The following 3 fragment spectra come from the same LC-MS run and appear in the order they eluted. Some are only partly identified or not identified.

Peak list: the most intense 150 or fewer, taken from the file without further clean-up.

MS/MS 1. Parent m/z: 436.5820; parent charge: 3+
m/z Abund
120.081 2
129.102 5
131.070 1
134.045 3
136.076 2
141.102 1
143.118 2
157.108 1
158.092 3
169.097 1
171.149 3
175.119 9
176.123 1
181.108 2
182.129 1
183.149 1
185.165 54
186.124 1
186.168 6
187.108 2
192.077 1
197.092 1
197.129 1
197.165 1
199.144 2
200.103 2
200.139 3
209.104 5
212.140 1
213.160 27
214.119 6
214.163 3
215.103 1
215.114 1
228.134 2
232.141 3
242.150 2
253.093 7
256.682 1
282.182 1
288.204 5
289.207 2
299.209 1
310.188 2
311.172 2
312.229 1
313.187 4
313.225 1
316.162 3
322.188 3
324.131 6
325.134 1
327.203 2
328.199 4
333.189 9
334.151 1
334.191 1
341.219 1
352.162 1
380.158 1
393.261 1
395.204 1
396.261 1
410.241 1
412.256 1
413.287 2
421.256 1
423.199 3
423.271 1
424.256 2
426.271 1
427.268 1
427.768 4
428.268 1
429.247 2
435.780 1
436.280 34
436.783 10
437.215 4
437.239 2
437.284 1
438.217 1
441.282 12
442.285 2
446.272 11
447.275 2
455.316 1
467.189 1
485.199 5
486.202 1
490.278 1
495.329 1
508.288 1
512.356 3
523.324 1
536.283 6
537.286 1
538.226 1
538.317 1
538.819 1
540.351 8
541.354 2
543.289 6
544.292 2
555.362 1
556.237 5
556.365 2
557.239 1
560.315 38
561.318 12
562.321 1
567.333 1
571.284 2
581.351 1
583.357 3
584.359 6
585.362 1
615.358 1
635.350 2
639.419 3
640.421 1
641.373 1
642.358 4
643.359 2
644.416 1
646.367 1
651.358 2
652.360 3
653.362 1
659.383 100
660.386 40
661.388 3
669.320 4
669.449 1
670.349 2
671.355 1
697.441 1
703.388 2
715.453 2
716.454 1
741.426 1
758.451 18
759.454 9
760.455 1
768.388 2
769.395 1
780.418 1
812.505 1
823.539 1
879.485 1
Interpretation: KAQLVVIAHDVD
Confidence in the match: good, 90%
Modifications: none | Precursor error: -0.3 ppm | Explained intensity: 12% | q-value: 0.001 | From protein: Large ribosomal subunit protein eL8 (RpL7A, P46223)
Peak identities: y1 at 134.045, b2-H2O at 182.129, b2 at 200.139, b4-H2O(2+) at 212.140, y2-H2O at 215.103, b3-H2O at 310.188, b3-NH3 at 311.172, b3 at 328.199, a4 at 413.287, b4-H2O at 423.271, b4-NH3 at 424.256, b4 at 441.282, b4 13C at 442.285, y4-H2O at 467.189, y4 at 485.199, y4 13C at 486.202, a5 at 512.356, b5-NH3 at 523.324, y5-H2O at 538.226, b10(2+) at 538.317, b10(2+) 13C at 538.819, b5 at 540.351, b5 13C at 541.354, y5 at 556.237, y5 13C at 557.239, b6 at 639.419, b6 13C at 640.421, y6 at 669.320, y7 at 768.388, y7 13C at 769.395, b8 at 823.539

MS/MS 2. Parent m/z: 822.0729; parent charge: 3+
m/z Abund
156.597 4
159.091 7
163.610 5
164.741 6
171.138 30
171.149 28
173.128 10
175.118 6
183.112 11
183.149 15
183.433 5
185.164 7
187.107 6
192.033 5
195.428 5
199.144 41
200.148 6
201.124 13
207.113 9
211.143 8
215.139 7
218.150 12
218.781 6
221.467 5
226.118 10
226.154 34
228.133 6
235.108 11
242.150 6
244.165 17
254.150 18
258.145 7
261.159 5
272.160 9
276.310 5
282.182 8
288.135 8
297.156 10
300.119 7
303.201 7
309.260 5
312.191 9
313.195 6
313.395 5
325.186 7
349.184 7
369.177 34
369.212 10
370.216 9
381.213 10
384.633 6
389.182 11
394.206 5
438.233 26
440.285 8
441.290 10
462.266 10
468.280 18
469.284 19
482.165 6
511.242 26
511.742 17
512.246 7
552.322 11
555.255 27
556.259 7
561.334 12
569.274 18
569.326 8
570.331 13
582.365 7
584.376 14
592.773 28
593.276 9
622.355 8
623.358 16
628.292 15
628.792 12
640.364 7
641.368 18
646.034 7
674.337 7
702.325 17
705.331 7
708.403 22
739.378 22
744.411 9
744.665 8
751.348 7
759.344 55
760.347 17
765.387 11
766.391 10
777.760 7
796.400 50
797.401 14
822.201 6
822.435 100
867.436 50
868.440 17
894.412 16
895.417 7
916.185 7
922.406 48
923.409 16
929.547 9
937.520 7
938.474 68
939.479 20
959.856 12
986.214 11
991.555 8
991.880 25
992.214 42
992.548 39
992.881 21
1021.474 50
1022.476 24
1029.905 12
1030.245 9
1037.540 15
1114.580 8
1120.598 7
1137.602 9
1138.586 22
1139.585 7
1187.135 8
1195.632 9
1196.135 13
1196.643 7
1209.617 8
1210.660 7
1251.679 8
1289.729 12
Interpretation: (cam)-PVDWFGYVYAATVAAGGIMGYAK
Confidence in the match: fair, 75%
Peak identities: immonium W at 159.091, y2-NH3 at 201.124, internal YA-CO at 207.113, y2 at 218.150, a2 at 226.154, internal GGI at 228.133, internal YA at 235.108, internal VAA at 242.150, b2 at 254.150, internal ATV at 272.160, b3 at 369.177, y3 at 381.213, y4 at 438.233, b4 at 555.255, b4 13C at 556.259, y5 at 569.274, b5 at 702.325, y7 at 739.378, b6 at 759.344, b6 13C at 760.347, y8 at 796.400, y8 13C at 797.401, y9 at 867.436, y9 13C at 868.440, a7 at 894.412, a7 13C at 895.417, b7 at 922.406, b7 13C at 923.409, y10 at 938.474, y10 13C at 939.479, b8 at 1021.474, b8 13C at 1022.476, y11 at 1037.540, y12 at 1138.586, y12 13C at 1139.585, y13 at 1209.617

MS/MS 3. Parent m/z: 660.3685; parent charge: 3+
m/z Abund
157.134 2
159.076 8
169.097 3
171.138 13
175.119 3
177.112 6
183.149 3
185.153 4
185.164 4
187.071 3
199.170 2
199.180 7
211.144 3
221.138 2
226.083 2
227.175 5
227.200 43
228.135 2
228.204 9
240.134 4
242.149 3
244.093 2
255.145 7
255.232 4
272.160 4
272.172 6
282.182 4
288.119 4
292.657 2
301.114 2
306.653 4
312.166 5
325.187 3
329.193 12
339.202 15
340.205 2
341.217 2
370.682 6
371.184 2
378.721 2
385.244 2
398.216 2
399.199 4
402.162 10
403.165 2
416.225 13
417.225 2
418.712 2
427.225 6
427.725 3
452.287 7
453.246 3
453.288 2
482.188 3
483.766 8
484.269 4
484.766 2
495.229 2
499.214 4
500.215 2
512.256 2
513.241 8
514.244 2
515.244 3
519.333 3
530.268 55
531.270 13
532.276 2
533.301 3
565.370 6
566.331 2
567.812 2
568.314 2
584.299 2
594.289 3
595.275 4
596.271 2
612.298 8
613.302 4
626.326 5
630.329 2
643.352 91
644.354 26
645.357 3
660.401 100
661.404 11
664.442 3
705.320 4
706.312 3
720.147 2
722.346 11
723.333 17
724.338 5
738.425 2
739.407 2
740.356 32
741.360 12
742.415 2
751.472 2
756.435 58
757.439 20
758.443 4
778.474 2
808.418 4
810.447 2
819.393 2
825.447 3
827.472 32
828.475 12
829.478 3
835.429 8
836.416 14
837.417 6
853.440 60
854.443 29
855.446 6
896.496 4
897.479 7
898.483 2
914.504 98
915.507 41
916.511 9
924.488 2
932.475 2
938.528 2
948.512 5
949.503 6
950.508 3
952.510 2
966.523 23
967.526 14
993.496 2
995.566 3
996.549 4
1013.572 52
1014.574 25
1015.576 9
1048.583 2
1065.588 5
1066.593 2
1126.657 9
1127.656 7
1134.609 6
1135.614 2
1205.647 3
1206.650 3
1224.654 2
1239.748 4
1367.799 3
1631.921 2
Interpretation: TGENPLQILVSAIINSGPR
Confidence in the match: firm, 99%
Modifications: none | Precursor error: -0.5 ppm | Explained intensity: 78% | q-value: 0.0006 | From protein: Small ribosomal subunit protein uS7A (RpS5a, Q24186)
Peak identities: b2 at 159.076, y1 at 175.119, internal PL-CO at 183.149, internal GE at 187.071, internal IL-CO at 199.180, internal PL at 211.144, internal EN-H2O at 226.083, internal IL at 227.175, internal IN at 228.135, internal LQ at 242.149, internal EN at 244.093, y2-NH3 at 255.145, internal SAI at 272.160, y2 at 272.172, b3 at 288.119, internal GEN at 301.114, y3-NH3 at 312.166, internal NPL at 325.187, y3 at 329.193, internal PLQ at 339.202, internal PLQ 13C at 340.205, internal IIN at 341.217, y7(2+) at 378.721, internal SAII at 385.244, y4-H2O at 398.216, y4-NH3 at 399.199, b4 at 402.162, b4 13C at 403.165, y4 at 416.225, y4 13C at 417.225, internal PLQI at 452.287, internal NPLQ at 453.246, internal PLQI 13C at 453.288, b5-NH3 at 482.188, b5 at 499.214, b5 13C at 500.215, y5-H2O at 512.256, y5-NH3 at 513.241, y5-NH3 13C at 514.244, y5 at 530.268, y5 13C at 531.270, y5 13C2 at 532.276, internal PLQIL at 565.370, a6 at 584.299, b6-H2O at 594.289, b6-NH3 at 595.275, b6 at 612.298, b6 13C at 613.302, y6-NH3 at 626.326, y6 at 643.352, y6 13C at 644.354, y6 13C2 at 645.357, internal PLQILV at 664.442, b7-H2O at 722.346, b7-NH3 at 723.333, b7-NH3 13C at 724.338, y7-H2O at 738.425, y7-NH3 at 739.407, b7 at 740.356, b7 13C at 741.360, y7 at 756.435, y7 13C at 757.439, y7 13C2 at 758.443, y8-NH3 at 810.447, a8 at 825.447, y8 at 827.472, y8 13C at 828.475, y8 13C2 at 829.478, b8-H2O at 835.429, b8-NH3 at 836.416, b8-NH3 13C at 837.417, b8 at 853.440, b8 13C at 854.443, b8 13C2 at 855.446, y9-H2O at 896.496, y9-NH3 at 897.479, y9-NH3 13C at 898.483, y9 at 914.504, y9 13C at 915.507, y9 13C2 at 916.511, a9 at 938.528, b9-H2O at 948.512, b9-NH3 at 949.503, b9-NH3 13C at 950.508, b9 at 966.523, b9 13C at 967.526, y10-H2O at 995.566, y10-NH3 at 996.549, y10 at 1013.572, y10 13C at 1014.574, y10 13C2 at 1015.576, b10 at 1065.588, b10 13C at 1066.593, y11 at 1126.657, y11 13C at 1127.656, b11-H2O at 1134.609, b11-H2O 13C at 1135.614, b12-H2O at 1205.647, b12-H2O 13C at 1206.650, y12 at 1239.748, y13 at 1367.799

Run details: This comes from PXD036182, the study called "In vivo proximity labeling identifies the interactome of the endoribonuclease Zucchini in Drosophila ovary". The sample was obtained from Drosophila melanogaster. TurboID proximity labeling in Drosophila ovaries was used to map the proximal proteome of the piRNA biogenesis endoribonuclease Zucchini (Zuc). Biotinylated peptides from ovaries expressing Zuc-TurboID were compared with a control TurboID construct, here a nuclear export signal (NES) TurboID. The digesting enzyme was trypsin. Recorded with HCD fragmentation (instrument: Orbitrap Eclipse).